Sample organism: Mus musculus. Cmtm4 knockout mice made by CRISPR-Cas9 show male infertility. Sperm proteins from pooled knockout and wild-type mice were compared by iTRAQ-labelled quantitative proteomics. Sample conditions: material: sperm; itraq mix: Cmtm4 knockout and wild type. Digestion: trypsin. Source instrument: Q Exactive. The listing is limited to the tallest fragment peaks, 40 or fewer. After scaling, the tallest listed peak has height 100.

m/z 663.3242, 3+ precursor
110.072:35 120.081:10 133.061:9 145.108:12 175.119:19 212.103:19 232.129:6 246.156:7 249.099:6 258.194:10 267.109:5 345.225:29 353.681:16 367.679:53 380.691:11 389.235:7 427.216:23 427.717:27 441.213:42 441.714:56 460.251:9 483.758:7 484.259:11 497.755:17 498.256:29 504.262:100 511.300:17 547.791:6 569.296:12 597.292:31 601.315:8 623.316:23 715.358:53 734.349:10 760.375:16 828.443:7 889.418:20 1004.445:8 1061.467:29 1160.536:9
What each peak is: y1 +R 175.12, y2 +A 246.16, y3 +V 345.23, y4 +D 460.25, y5 +Y 623.32, y6 +H 760.38, y6(2+) 380.69, y7 +E 889.42, y8 +N[Deamidated] 1004.45, y9 +G 1061.47, y10 +V 1160.54, b1 +[iTRAQ4plex]-I 258.19, b2 +M 389.24, b3 +D 504.26, b4 +P 601.32, b5 +N 715.36, b6 +I 828.44, y13-NH3(2+) 734.35, internal PN 212.10, internal EH-H2O 249.10, internal EH 267.11, imm. H 110.07, tag ion 145.11
Interpretation: [iTRAQ4plex]-IMDPNIVGN[Deamidated]EHYDVAR (prob. 99%)
PTMs: an iTRAQ 4-plex tag on the N-terminus and deamidation on N9; Monoisotopic mass: 1986.9591 Da; Intensity explained: 55%; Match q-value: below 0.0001; From protein: ATP synthase F(1) complex catalytic subunit beta, mitochondrial (Atp5f1b, P56480); Location: 407-422; Measured neutral mass: 1986.951 Da